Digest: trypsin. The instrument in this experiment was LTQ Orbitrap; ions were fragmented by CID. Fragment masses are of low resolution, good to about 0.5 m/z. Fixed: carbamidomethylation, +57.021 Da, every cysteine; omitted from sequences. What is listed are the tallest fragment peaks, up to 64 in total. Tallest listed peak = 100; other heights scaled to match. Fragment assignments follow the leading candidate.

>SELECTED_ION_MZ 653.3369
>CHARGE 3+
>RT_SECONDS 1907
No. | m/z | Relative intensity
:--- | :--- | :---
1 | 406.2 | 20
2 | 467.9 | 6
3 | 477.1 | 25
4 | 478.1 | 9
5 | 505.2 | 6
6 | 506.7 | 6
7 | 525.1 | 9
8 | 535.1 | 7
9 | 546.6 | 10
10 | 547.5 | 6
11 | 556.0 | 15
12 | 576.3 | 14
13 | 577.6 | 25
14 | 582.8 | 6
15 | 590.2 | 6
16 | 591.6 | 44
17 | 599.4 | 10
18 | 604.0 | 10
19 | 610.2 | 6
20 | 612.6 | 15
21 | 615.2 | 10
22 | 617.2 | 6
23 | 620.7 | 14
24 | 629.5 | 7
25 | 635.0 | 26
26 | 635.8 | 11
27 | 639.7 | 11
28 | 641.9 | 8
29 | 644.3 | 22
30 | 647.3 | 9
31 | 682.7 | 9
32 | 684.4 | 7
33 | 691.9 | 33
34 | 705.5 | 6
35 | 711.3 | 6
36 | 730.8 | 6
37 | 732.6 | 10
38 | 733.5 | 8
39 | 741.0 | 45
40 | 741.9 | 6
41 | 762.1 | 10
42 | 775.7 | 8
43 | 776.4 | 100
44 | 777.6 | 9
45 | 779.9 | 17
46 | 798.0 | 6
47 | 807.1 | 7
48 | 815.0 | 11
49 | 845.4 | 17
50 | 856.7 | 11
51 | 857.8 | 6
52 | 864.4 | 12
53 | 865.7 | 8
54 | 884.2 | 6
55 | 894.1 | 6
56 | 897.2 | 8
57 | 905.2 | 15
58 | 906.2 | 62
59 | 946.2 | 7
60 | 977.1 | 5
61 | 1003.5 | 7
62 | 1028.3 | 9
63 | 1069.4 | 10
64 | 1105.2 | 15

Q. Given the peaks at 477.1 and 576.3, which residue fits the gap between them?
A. The observed gap, 99.2, agrees with the residue mass of valine (V), 99.1.

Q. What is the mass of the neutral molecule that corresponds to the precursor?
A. It comes to 1956.989 Da, via (m/z − 1.00728) × 3.

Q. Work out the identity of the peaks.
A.
y7: 776.4
b19++: 906.2
b16++: 741.0
b13++: 591.6
b15++: 691.9
y4: 477.1
y3: 406.2
y5: 576.3
b12: 1069.4
a6: 615.2
y7 isotope: 777.6
y6: 647.3
y10: 1003.5
b11++: 506.7
b9: 884.2

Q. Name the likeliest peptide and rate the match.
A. SM[Oxidation]TGHLLGAAGGIEAVACVK (prob. 99%)

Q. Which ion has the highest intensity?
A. Peak m/z 776.4 -> y7: the last 7 residues (EAVACVK), charge 1+.

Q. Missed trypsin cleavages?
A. There are none.

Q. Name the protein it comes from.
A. 3-oxoacyl-[acyl-carrier-protein] synthase 2 (C8U37_10974, A0A2T5IKG9), residues 334 to 353.